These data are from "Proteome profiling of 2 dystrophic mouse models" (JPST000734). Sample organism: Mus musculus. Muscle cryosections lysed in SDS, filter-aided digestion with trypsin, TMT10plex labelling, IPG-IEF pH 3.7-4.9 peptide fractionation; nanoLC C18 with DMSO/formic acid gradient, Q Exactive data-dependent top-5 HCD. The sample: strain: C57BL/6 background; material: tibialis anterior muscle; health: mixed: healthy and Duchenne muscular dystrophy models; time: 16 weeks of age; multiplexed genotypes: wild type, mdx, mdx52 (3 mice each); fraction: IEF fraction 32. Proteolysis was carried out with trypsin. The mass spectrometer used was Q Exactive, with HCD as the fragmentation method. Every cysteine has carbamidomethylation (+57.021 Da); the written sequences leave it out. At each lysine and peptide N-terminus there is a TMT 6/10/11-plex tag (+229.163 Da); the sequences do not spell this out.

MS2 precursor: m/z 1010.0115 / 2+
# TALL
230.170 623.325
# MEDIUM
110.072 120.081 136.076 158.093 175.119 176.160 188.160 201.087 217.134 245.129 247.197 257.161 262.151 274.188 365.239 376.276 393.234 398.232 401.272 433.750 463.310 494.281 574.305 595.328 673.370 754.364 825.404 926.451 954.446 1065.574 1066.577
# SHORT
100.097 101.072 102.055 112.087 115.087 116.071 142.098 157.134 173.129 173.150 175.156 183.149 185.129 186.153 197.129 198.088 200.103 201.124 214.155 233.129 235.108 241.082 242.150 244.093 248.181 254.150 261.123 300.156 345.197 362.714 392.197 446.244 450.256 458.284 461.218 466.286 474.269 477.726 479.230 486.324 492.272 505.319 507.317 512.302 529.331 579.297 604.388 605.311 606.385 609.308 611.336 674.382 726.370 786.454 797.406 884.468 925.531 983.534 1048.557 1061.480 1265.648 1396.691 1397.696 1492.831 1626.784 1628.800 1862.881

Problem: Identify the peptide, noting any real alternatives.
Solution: YTEMAEPFFSLAEVR [0.99]

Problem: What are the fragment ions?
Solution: cleaved tag = 230.170, b3 = 623.325, y1 = 175.119, b6 = 954.446, y2 = 274.188, imm(F) = 120.081, b1 = 393.234, b4 = 754.364, a1 = 365.239, y9 isotope = 1066.577, y9 = 1065.574, b5 = 825.404, b2 = 494.281, a3 = 595.328, y1-17 = 158.093, imm(Y) = 136.076, a6 = 926.451, y2-17 = 257.161, a2 = 466.286, int(PFF) = 392.197, imm(R-17) = 112.087, y12 isotope = 1397.696, y11 = 1265.648, y6 = 674.382, a5 = 797.406, b3-18 = 605.311, int(PFFS) = 479.230, y12 = 1396.691, y4 = 474.269, y14 = 1626.784, imm(E) = 102.055, int(AEV) = 300.156, a4 = 726.370

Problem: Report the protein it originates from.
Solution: Myogenesis-regulating glycosidase (Myorg, Q69ZQ1), residues 489 to 503.

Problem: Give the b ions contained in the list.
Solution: b1, b2, b3, b4, b5 and b6.

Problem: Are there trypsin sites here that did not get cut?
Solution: No.